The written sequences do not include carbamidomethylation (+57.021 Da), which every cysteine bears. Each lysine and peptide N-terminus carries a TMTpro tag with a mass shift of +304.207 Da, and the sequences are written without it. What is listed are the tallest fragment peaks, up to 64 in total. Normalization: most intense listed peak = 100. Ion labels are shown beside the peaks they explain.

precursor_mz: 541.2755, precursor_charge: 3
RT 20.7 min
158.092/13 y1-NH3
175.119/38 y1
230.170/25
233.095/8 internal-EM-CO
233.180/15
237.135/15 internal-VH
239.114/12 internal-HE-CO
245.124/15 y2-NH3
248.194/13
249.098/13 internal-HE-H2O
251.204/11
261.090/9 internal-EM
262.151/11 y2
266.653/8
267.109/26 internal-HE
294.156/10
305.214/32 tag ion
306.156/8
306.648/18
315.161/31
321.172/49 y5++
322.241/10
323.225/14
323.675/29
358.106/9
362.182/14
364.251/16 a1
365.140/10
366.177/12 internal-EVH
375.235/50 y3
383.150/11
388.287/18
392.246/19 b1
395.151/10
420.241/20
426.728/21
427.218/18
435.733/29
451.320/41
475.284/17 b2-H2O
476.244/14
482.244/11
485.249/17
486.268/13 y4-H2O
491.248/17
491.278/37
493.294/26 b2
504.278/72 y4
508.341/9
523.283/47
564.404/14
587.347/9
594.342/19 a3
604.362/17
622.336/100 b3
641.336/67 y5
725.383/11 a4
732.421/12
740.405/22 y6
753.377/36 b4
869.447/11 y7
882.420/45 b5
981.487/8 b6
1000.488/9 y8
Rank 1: STEMEVHELSR [very strong, 99%]
Modified residues: only the fixed ones
Monoisotopic mass: 1620.8102 Da
Matched intensity: 57%
Organism: Rattus norvegicus
Order taken from the database: none

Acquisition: In terms of species, the sample is from Rattus norvegicus. The sample: material: whole brain. enzyme=trypsin. The instrument was Orbitrap Fusion, and the fragmentation method was HCD.